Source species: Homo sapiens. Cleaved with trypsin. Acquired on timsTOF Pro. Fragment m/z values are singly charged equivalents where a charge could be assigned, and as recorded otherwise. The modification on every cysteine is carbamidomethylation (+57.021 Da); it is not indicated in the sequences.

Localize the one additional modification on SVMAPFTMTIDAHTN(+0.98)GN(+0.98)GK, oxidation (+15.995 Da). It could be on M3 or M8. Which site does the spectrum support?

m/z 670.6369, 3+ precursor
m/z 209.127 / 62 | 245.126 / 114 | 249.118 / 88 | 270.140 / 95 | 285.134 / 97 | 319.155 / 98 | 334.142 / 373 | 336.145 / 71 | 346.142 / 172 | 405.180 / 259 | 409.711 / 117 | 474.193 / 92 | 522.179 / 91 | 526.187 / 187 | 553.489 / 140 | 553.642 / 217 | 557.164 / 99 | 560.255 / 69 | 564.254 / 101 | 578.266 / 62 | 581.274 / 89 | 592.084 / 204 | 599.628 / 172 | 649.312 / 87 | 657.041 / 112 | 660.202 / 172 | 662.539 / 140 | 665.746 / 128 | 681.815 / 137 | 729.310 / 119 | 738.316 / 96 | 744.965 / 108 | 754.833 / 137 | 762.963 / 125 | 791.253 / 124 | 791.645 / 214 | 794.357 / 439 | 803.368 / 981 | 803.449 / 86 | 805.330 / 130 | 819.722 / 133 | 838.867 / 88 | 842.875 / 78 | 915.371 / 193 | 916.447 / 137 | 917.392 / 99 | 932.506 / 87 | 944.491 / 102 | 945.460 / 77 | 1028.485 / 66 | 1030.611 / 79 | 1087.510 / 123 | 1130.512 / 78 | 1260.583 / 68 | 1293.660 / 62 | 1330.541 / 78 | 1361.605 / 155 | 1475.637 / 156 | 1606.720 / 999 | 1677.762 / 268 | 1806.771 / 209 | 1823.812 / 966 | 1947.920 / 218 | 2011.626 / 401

Fits M3, not M8: b3+ at 334.142, b4+ at 405.180 and y15++ at 803.368. Assigned site M3: SVM(+15.99)APFTMTIDAHTN(+0.98)GN(+0.98)GK.

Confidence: 0.85
Fragment ions: 319.155 -> y3+ | 334.142 -> b3+ | 405.180 -> b4+ | 578.266 -> int(PFTMT) | 649.312 -> b6+ | 729.310 -> y7+ | 754.833 -> y14++ | 794.357 -> y15-H2O++ | 803.368 -> y15++ | 838.867 -> y16++ | 915.371 -> y9+ | 1028.485 -> y10+ | 1361.605 -> y13+ | 1806.771 -> b17+ | 1823.812 -> y17+